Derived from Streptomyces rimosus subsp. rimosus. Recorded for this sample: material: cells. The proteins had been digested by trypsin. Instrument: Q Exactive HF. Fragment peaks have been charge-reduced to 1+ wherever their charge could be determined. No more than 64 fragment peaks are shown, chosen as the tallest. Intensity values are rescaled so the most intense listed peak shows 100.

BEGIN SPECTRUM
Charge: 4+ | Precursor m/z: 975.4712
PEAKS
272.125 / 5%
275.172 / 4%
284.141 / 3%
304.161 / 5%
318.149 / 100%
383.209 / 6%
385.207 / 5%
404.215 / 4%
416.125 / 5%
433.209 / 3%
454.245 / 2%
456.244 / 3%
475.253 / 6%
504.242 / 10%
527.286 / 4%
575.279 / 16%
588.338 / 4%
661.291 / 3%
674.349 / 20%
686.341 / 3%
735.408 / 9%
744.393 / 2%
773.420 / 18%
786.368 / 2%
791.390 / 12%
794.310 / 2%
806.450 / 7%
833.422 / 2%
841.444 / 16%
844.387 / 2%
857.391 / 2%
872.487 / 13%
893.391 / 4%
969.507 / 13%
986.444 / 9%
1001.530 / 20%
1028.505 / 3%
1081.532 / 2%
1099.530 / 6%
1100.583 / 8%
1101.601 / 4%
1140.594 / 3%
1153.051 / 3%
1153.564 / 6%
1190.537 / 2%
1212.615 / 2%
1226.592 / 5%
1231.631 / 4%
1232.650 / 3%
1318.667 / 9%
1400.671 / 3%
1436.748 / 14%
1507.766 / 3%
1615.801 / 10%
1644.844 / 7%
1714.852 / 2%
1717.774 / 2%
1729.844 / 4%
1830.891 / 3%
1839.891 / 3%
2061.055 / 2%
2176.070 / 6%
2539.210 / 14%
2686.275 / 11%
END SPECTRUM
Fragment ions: 1436.75 y14, 2539.21 y24, 969.51 y9, 2686.28 y25, 986.44 b11, 735.41 y7, 1644.84 y16, 806.45 y8, 2176.07 y21, 475.25 y5, 1099.53 b12, 1153.56 y22++ M+1, 272.13 int(AEA), 1226.59 y23++, 385.21 b4, 588.34 y6, 527.29 b6, 404.22 y4, 275.17 y3, 1153.05 y22++, 456.24 b5, 2061.06 y20, 786.37 b9, 1212.62 b13
Potential peptides:
  ALAEAAGSDAELLFSFEDSETVHAPAEAVYAFLAEAGK as its M+1 isotope, probability 0.99
Calculated mass: 3896.8632 Da
Species: Streptomyces rimosus
Neutral mass: 3897.856 Da (M+1 peak)
Residues whose order the peaks leave open: A1-E4, G7-D9, A10-E11, S19-V22, H23-A24, P25-V29, A36-K38